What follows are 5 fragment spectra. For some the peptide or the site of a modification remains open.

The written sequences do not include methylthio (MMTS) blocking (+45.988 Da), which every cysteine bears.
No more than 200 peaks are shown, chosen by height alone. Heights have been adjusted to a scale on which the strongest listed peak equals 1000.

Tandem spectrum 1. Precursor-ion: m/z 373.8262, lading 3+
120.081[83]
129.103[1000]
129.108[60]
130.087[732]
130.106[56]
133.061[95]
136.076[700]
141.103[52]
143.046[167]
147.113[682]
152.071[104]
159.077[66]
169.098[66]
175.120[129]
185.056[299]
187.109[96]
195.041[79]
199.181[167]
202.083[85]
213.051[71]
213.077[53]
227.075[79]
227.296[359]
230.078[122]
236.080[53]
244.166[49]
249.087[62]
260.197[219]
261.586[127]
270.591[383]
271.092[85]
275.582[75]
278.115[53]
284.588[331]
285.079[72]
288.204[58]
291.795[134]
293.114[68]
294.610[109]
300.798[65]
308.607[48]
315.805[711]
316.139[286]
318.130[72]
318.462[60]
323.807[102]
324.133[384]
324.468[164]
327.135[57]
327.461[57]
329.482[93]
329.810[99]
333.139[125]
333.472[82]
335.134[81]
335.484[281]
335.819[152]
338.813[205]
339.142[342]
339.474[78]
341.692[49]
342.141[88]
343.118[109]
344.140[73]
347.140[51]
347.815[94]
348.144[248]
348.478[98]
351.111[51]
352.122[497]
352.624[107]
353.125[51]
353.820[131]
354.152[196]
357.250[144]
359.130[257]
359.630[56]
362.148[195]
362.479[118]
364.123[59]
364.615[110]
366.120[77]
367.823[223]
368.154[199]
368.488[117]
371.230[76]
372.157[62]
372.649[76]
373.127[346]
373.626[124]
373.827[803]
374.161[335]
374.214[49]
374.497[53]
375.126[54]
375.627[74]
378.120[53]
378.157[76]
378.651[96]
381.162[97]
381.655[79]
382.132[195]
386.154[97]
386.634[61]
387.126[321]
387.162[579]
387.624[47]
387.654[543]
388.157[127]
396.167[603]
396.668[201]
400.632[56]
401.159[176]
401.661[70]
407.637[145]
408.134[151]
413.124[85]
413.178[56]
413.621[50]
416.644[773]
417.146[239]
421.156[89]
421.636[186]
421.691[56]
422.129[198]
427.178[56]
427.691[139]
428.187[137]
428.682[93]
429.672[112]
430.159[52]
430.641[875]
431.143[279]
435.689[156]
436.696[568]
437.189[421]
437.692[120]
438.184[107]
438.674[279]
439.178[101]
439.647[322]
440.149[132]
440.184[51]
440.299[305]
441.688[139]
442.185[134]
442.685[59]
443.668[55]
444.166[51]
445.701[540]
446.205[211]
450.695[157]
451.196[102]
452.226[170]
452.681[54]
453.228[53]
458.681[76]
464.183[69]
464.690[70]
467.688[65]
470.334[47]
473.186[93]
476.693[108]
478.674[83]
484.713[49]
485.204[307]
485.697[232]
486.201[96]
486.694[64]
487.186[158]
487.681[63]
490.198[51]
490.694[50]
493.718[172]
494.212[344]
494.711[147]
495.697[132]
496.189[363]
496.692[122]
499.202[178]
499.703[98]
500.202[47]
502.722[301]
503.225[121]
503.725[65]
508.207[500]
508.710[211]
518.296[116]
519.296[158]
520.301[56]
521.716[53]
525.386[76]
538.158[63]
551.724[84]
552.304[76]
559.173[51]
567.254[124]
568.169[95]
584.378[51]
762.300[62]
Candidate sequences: no reliable match

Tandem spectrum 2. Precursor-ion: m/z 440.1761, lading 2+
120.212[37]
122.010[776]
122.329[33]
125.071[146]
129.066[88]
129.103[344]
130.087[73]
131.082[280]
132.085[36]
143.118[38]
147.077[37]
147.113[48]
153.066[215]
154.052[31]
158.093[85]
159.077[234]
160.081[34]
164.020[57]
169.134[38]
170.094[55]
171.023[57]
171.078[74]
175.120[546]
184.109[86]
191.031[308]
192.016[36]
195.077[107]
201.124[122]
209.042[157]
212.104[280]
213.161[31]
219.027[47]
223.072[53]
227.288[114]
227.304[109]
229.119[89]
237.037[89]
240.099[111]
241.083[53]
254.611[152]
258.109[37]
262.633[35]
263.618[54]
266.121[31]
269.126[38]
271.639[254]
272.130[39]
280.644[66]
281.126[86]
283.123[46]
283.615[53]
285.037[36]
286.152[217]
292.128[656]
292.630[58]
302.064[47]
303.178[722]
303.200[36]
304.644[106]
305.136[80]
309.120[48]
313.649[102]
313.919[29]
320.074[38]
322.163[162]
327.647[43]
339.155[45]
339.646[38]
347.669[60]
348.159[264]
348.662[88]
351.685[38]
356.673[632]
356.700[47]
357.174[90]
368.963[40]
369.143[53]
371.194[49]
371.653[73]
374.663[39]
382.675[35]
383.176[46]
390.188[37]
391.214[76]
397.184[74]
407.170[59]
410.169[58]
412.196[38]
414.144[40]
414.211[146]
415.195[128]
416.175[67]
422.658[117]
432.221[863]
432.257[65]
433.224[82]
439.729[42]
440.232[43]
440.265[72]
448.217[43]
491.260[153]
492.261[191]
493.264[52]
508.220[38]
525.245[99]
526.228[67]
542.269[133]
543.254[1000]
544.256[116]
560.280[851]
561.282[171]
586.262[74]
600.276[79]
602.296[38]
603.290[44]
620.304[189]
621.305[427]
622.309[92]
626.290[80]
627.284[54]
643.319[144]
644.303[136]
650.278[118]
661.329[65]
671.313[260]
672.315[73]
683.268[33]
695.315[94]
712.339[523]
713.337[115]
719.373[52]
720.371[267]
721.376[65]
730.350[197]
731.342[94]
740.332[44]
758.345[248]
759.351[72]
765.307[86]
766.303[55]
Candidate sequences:
1. CST(-h2o)QEQR 0.85
Molecular formula: C32H54N12O13S2; Mass error: +0.2 ppm
Matched peaks:
  122.010 a_1
  153.066 internal-ST(-h2o)-H2O
  158.093 y_1-NH3
  171.078 internal-ST(-h2o)
  175.120 y_1
  184.109 internal-T(-h2o)Q-CO
  209.042 a_2
  212.104 internal-T(-h2o)Q
  219.027 b_2-H2O
  237.037 b_2
  240.099 internal-QE-H2O
  258.109 internal-QE
  271.639 y_4-H2O(2+)
  272.130 y_4-NH3(2+)
  280.644 y_4(2+)
  286.152 y_2-NH3
  302.064 b_3-H2O
  303.178 y_2
  313.649 y_5-NH3(2+)
  320.074 b_3
  322.163 y_5(2+)
  356.673 y_6-H2O(2+)
  357.174 y_6-H2O(2+) M+1
  414.211 y_3-H2O
  415.195 y_3-NH3
  432.221 y_3
  433.224 y_3 M+1
  542.269 y_4-H2O
  543.254 y_4-NH3
  544.256 y_4-NH3 M+1
  560.280 y_4
  561.282 y_4 M+1
  626.290 y_5-NH3
  643.319 y_5
  712.339 y_6-H2O
  713.337 y_6-H2O M+1
  730.350 y_6

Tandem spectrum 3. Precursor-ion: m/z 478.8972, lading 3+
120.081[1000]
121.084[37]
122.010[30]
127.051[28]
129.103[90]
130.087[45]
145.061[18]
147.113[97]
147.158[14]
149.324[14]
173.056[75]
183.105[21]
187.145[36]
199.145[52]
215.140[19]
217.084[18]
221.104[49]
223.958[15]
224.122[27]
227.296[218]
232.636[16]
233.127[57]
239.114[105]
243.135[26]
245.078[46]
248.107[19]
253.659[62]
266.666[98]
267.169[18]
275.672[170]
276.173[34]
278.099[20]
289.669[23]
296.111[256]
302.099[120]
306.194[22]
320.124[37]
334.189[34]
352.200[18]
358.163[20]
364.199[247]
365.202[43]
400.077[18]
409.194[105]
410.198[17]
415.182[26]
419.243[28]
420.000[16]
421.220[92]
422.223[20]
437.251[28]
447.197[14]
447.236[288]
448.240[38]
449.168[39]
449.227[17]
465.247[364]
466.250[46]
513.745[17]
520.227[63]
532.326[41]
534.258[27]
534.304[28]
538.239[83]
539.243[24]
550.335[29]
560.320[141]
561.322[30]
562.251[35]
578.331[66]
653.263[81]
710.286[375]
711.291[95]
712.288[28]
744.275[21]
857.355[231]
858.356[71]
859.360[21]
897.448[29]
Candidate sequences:
1. (+26)-SLHTLFGDELCK 0.90
Mass error: +1.0 ppm
Matched peaks:
  120.081 F immonium
  121.084 F immonium M+1
  129.103 y_1-H2O
  130.087 y_1-NH3
  145.061 internal-GD-CO
  147.113 y_1
  173.056 internal-GD
  187.145 internal-TL-CO
  199.145 a_2
  215.140 internal-TL
  217.084 internal-DE-CO
  221.104 internal-HT-H2O
  224.122 b_4-H2O(2+)
  233.127 b_4(2+)
  239.114 internal-HT
  243.135 internal-EL
  245.078 internal-DE
  278.099 y_2-H2O
  289.669 b_5(2+)
  296.111 y_2
  302.099 internal-GDE
  320.124 internal-FGD
  334.189 internal-LHT-H2O
  352.200 internal-LHT
  358.163 internal-DEL
  364.199 b_3
  365.202 b_3 M+1
  409.194 y_3
  410.198 y_3 M+1
  415.182 internal-GDEL
  437.251 a_4
  447.236 b_4-H2O
  448.240 b_4-H2O M+1
  449.168 internal-FGDE
  449.227 b_8(2+)
  465.247 b_4
  466.250 b_4 M+1
  513.745 b_9(2+)
  520.227 y_4-H2O
  538.239 y_4
  539.243 y_4 M+1
  550.335 a_5
  560.320 b_5-H2O
  561.322 b_5-H2O M+1
  578.331 b_5
  653.263 y_5
  710.286 y_6
  711.291 y_6 M+1
  712.288 y_6 M+2
  857.355 y_7
  858.356 y_7 M+1
  859.360 y_7 M+2
  897.448 b_8

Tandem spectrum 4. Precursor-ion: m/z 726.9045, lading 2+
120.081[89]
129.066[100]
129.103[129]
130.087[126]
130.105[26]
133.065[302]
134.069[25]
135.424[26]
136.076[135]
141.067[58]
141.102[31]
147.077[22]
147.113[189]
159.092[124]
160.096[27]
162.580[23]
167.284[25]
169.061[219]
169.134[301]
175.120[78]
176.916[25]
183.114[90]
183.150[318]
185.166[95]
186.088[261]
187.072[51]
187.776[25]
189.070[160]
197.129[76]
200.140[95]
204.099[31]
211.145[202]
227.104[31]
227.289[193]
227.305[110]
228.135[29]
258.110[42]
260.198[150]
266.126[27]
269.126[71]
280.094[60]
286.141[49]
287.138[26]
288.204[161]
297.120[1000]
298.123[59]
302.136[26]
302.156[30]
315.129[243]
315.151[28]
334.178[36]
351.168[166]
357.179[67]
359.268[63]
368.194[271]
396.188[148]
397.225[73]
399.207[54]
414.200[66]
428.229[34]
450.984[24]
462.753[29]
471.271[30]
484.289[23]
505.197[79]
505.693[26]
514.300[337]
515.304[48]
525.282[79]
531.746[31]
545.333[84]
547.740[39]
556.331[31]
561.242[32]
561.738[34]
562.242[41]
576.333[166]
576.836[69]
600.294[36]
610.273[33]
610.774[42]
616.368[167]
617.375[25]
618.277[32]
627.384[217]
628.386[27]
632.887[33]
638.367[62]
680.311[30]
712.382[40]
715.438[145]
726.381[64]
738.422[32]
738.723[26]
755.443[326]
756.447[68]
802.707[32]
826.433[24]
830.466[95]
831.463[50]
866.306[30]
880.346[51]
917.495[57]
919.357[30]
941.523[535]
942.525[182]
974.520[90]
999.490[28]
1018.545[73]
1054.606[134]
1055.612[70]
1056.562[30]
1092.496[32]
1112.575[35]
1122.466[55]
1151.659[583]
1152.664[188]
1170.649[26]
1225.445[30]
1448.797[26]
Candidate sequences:
1. MGIPLWQIPEIR 0.50
2. MGIPLWQIPELR 0.50
I/L variants: identical fragment masses.
Matched peaks for the first candidate:
  159.092 W immonium
  160.096 W immonium M+1
  175.120 y_1
  189.070 b_2
  288.204 y_2
  302.156 b_3
  397.225 internal-PLW
  399.207 b_4
  428.229 internal-LWQ
  462.753 y_7-NH3(2+)
  514.300 y_4
  515.304 y_4 M+1
  525.282 internal-PLWQ
  576.333 y_9(2+)
  576.836 y_9(2+) M+1
  627.384 y_5
  628.386 y_5 M+1
  638.367 internal-PLWQI
  738.422 y_6-NH3
  755.443 y_6
  756.447 y_6 M+1
  826.433 b_7
  941.523 y_7
  942.525 y_7 M+1
  1054.606 y_8
  1055.612 y_8 M+1
  1151.659 y_9
  1152.664 y_9 M+1

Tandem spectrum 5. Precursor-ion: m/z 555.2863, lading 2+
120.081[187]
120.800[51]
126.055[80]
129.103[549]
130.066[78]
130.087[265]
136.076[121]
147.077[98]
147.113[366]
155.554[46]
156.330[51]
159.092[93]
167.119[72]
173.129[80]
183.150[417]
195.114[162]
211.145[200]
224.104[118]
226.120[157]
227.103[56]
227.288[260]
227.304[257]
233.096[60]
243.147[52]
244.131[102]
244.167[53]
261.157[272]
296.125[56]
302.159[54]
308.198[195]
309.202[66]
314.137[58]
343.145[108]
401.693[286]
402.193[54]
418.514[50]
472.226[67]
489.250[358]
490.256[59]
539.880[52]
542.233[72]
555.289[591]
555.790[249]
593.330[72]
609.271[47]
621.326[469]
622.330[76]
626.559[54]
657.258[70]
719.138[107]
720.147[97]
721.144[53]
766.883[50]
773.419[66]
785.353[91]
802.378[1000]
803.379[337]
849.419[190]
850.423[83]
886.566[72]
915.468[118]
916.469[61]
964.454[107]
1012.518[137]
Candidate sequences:
1. PPIPSEPMNK 0.99
Molecular formula: C49H80N12O15S; Mass error: -0.6 ppm
Matched peaks:
  129.103 y_1-H2O
  130.087 y_1-NH3
  147.113 y_1
  167.119 a_2
  183.150 internal-PI-CO
  195.114 b_2
  211.145 internal-PI
  227.103 internal-EP
  243.147 y_2-H2O
  244.131 y_2-NH3
  261.157 y_2
  296.125 internal-PSE-H2O
  308.198 b_3
  309.202 b_3 M+1
  314.137 internal-PSE
  343.145 internal-PMN
  401.693 y_7(2+)
  402.193 y_7(2+) M+1
  472.226 y_4-NH3
  489.250 y_4
  490.256 y_4 M+1
  542.233 internal-PSEPM
  555.289 precursor(2+)
  555.790 precursor(2+) M+1
  593.330 a_6
  621.326 b_6
  622.330 b_6 M+1
  785.353 y_7-NH3
  802.378 y_7
  803.379 y_7 M+1
  849.419 b_8
  850.423 b_8 M+1
  915.468 y_8
  916.469 y_8 M+1
  1012.518 y_9

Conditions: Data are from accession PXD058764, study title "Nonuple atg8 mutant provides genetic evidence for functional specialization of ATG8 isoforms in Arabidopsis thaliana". The biological material was derived from Arabidopsis thaliana. The sample: strain: Col-0; material: seedlings, 7-day-old; extract: streptavidin pull-down of biotinylated proteins, on-bead trypsin digest. Protease for the digest: trypsin. How were the spectra acquired? On Orbitrap Exploris 480, using HCD.